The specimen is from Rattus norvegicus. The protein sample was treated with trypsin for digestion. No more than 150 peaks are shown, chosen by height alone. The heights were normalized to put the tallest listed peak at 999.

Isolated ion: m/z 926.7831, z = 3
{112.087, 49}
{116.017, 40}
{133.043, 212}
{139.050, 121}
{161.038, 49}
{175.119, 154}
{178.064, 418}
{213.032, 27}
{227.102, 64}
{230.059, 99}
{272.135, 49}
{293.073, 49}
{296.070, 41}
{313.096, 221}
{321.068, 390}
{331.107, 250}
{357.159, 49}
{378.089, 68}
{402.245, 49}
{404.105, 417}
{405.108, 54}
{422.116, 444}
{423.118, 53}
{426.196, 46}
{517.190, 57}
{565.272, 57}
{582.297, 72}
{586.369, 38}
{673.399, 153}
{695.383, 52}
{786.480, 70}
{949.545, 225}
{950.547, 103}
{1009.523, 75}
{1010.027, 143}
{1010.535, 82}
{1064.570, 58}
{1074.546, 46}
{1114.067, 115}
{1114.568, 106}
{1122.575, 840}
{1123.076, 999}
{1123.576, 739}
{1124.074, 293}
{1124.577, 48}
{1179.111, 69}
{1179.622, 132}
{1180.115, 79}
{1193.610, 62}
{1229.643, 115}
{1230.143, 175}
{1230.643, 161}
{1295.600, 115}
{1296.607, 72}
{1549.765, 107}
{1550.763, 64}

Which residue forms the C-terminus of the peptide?
Arginine (R)

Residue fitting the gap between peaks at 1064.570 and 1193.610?
Observed difference: 129.040. Matching residue: glutamate (E). Residue mass: 129.043.

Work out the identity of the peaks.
{"175.119": "y1", "402.245": "y3", "586.369": "y5", "673.399": "y6", "786.480": "y7", "949.545": "y8", "1064.570": "y9", "1193.610": "y10", "1549.765": "y13", "1009.523": "y17^2", "1122.575": "y19^2", "1179.111": "y20^2", "1229.643": "y21^2", "321.068": "b2", "422.116": "b3", "272.135": "y2-17", "1114.067": "y19-17^2", "404.105": "b3-18", "517.190": "b4-18", "133.043": "a1", "293.073": "a2", "227.102": "internal PE", "357.159": "internal PC[+57.0215]V", "426.196": "internal PEAQ", "582.297": "internal PEAQR", "695.383": "internal PEAQRL", "112.087": "imm. R-17", "405.108": "b3-18 13C", "423.118": "b3 13C", "950.547": "y8 13C", "1010.027": "y17^2 13C", "1010.535": "y17^2 13C2", "1114.568": "y19-17^2 13C", "1123.076": "y19^2 13C", "1123.576": "y19^2 13C2", "1124.074": "y19^2 13C3", "1179.622": "y20^2 13C", "1180.115": "y20^2 13C2", "1230.143": "y21^2 13C", "1230.643": "y21^2 13C2", "1550.763": "y13 13C"}

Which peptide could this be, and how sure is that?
{"C[+57.0215]C[+57.0215]TLPEAQRLPC[+57.0215]VEDYLSAILNR": "firm, 99%"}